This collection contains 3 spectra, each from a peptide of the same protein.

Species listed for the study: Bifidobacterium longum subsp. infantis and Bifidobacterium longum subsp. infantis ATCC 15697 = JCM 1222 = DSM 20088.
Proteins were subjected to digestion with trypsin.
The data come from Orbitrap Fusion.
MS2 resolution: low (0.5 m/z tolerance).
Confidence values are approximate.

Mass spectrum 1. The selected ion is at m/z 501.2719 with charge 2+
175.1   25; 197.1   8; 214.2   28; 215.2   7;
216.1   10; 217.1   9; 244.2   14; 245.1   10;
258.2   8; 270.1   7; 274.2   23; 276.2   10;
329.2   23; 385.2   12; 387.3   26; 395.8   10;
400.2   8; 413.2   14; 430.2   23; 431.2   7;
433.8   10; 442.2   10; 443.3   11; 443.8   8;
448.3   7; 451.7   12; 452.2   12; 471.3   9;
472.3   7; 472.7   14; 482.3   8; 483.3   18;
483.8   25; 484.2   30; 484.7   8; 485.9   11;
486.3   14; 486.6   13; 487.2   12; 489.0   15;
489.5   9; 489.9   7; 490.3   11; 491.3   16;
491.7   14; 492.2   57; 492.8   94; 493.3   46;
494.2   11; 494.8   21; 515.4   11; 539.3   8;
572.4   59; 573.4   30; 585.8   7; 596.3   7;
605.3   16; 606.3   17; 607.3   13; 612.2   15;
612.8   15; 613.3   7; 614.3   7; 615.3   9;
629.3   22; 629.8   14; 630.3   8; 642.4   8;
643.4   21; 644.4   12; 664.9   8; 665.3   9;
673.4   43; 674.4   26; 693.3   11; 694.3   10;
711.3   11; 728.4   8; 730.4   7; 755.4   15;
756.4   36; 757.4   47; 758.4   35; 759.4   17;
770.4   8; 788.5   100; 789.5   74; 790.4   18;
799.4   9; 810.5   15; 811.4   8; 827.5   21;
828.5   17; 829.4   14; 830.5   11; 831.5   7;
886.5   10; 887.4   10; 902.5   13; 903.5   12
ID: VNDTGQLVR
Reliability: very high
Competing matches: n/a
Peak assignments:
mz,ion
175.1,y1
197.1,b2-NH3
214.2,b2
274.2,y2
329.2,b3
387.3,y3
413.2,b4-NH3
430.2,b4
431.2,b4 iso1
492.2,precursor-H2O++
515.4,y4
572.4,y5
615.3,b6
673.4,y6
711.3,b7-NH3
728.4,b7
770.4,y7-H2O
788.5,y7
810.5,b8-NH3
811.4,b8-NH3 iso1
827.5,b8
902.5,y8

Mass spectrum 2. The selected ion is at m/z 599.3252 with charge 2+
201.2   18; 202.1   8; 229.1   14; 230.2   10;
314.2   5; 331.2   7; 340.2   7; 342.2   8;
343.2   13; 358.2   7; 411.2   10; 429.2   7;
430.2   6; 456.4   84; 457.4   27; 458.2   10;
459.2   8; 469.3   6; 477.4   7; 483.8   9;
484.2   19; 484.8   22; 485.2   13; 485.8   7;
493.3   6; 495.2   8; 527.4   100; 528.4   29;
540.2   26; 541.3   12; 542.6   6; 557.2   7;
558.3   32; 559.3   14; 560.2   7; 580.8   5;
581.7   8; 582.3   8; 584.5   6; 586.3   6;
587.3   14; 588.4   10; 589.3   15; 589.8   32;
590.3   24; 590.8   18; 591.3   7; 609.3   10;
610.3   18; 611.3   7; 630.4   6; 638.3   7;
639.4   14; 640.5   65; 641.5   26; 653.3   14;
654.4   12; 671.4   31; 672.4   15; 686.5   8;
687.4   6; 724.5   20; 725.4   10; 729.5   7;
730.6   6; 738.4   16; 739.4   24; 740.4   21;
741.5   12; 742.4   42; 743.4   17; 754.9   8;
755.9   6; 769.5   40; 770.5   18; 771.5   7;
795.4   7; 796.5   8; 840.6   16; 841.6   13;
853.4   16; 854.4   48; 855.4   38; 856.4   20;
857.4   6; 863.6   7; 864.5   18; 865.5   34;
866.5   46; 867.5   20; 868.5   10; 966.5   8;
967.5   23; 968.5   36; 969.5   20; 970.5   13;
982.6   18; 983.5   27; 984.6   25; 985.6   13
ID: EDLAEIAPLAR
Reliability: very high
Competing matches: n/a
Peak assignments:
mz,ion
340.2,b3-H2O
358.2,b3
411.2,b4-H2O
429.2,b4
456.4,y4
457.4,y4 iso1
477.4,y9++
527.4,y5
528.4,y5 iso1
540.2,b5-H2O
541.3,b5-H2O iso1
558.3,b5
559.3,b5 iso1
590.3,precursor-H2O++
640.5,y6
641.5,y6 iso1
653.3,b6-H2O
671.4,b6
672.4,b6 iso1
724.5,b7-H2O
725.4,b7-H2O iso1
742.4,b7
743.4,b7 iso1
769.5,y7
770.5,y7 iso1
840.6,y8

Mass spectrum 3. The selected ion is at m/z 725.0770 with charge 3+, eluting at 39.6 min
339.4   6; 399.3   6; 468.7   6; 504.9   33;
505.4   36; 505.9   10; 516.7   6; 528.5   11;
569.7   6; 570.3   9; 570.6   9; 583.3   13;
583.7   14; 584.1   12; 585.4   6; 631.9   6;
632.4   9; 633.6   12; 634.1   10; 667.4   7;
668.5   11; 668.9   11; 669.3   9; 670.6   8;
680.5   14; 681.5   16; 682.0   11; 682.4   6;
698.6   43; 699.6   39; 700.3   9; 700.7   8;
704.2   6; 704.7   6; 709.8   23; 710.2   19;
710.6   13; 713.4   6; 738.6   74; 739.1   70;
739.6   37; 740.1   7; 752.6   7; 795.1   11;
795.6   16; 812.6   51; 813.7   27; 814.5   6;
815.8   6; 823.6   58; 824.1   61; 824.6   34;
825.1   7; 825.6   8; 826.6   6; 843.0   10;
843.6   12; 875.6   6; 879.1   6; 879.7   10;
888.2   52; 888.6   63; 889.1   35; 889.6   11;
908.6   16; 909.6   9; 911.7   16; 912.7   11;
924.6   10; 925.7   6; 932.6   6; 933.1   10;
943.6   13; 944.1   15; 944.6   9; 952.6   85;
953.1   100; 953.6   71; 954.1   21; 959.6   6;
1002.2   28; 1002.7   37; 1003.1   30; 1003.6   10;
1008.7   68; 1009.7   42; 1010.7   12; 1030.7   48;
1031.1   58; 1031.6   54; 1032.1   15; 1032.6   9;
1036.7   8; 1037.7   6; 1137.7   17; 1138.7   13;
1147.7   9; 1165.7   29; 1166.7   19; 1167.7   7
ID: LGVEEGLPLKEPVLEYFLK
Reliability: very high
Competing matches: n/a
Peak assignments:
mz,ion
399.3,b4
504.9,y8++
528.5,b5
569.7,y9++
570.6,y4
583.7,b11++
585.4,b6
633.6,y10++
680.5,b7-H2O
698.6,b7
795.1,y13++
812.6,y6
813.7,y6 iso1
823.6,y14++
888.2,y15++
908.6,b9
909.6,b9 iso1
911.7,y7
912.7,y7 iso1
952.6,y16++
1002.2,y17++
1008.7,y8
1009.7,y8 iso1
1030.7,y18++
1036.7,b10
1037.7,b10 iso1
1137.7,y9
1138.7,y9 iso1
1165.7,b11
1166.7,b11 iso1

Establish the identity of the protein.
Phosphoribosylaminoimidazole-succinocarboxamide synthase (purC, B7GU64, Bifidobacterium longum).

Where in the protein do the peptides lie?
VNDTGQLVR (74-82), LGVEEGLPLKEPVLEYFLK (105-123), EDLAEIAPLAR (146-156).

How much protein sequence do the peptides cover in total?
39 of 250 residues covered (16%).